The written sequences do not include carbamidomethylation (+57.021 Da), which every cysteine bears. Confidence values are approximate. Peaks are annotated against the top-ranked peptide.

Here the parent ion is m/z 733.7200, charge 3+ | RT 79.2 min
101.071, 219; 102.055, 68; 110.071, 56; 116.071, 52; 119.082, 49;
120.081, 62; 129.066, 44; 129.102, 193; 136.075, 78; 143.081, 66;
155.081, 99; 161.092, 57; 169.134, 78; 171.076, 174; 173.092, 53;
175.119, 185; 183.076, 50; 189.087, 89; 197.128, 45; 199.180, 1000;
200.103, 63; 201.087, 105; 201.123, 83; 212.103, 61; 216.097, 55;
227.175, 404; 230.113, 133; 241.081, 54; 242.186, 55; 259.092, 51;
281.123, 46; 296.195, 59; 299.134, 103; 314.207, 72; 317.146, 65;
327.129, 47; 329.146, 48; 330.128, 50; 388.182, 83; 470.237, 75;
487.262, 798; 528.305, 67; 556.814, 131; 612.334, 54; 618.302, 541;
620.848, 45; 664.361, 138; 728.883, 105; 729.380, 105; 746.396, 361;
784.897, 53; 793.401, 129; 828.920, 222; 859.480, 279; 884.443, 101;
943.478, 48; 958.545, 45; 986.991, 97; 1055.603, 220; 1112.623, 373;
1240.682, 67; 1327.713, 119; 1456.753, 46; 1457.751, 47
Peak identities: y1 +R = 175.119 | y4 +PSQ = 487.262 | y5 +M = 618.302 | y6 +K = 746.396 | y7 +L = 859.480 | y8 +V = 958.545 | y9 +P = 1055.603 | y9^2 = 528.305 | y10 +G = 1112.623 | y10^2 = 556.814 | y11 +Q = 1240.682 | y11^2 = 620.848 | y12 +S = 1327.713 | y12^2 = 664.361 | y13 +E = 1456.753 | y13^2 = 728.883 | y14^2 +E = 793.401 | y15^2 +A = 828.920 | y17^2 +TQ = 943.478 | y18^2 +S = 986.991 | b2 +LL = 227.175 | b3 +S = 314.207 | y4-NH3 = 470.237 | y11-NH3^2 = 612.334 | y16-NH3^2 = 884.443 | b3-H2O = 296.195 | a2 = 199.180 | int GP = 155.081 | int ST-CO = 161.092 | int PV-CO = 169.134 | int ST-H2O = 171.076 | int AE-CO = 173.092 | int AE-H2O = 183.076 | int ST = 189.087 | int PV = 197.128 | int QA = 200.103 | int AE = 201.087 | int LS = 201.123 | int TQ-H2O = 212.103 | int SQ = 216.097 | int TQ = 230.113 | int EE-H2O = 241.081 | int LK = 242.186 | int EE = 259.092 | int STQ-H2O = 299.134 | int STQ = 317.146 | int QAE = 329.146 | int AEE = 330.128 | int STQA = 388.182 | Imm-Q = 101.071 | Imm-E = 102.055 | y13^2 M+1 = 729.380 | y13 M+1 = 1457.751
Match: LLSTQAEESQGPVLKMPSQR
Match confidence: 99%
Modifications: none
Chemical formula: C93H159N27O32S
Explained intensity: 91%
Cleavages seen: 15 of 19
Neutral mass: 2198.138 Da

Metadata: The sample was sourced from Homo sapiens. Conditions of this sample: material: peripheral blood mononuclear cells; treatment: inflammatory stimulation plus dexamethasone; extract: nuclear proteins; method: Q Exactive LC-MS/MS. Peptides were generated by digestion with trypsin. Tandem mass spectra were obtained by HCD.